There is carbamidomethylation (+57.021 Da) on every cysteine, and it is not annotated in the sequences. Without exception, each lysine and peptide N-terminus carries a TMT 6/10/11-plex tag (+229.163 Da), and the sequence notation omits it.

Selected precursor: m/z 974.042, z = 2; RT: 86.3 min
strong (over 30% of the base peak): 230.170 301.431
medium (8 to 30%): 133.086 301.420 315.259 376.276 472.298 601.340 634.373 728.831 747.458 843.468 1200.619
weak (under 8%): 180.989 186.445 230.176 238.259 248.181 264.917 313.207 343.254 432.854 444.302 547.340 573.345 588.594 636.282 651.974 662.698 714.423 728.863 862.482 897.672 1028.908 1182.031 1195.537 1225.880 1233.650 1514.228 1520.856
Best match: LEELEEIDISGNK
Conf.: secure, 99%
Modified residues: only the fixed ones
Elemental formula: C79[13C]8H145N17[15N]2O30
Monoisotopic mass: 1946.0614 Da
Matched intensity: 55%
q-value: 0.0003
Organism: Mus musculus
Precursor neutral mass: 1946.069 Da
Order not fixed by the main ion series: E6-I7, G11-N12
Peak labels:
tag ion: 230.170
a1: 315.259
b1: 343.254
y1: 376.276
a2: 444.302
b2: 472.298
y3: 547.340
a3: 573.345
b3: 601.340
y4: 634.373
b4: 714.423
y5: 747.458
b5: 843.468
y6: 862.482
b8: 1200.619
y9: 1233.650

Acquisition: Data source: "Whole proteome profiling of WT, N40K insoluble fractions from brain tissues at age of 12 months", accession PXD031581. Organism(s): Mus musculus. Recorded for this sample: run type: fraction series; material: hippocampus; time: 12 months of age; extract: RIPA-insoluble fraction (8 M urea, 2% SDS); tmt mix: wild type and N40K transgenic; fraction: 34. The proteins were cleaved with trypsin. MS instrument: Q Exactive HF | fragmentation: HCD.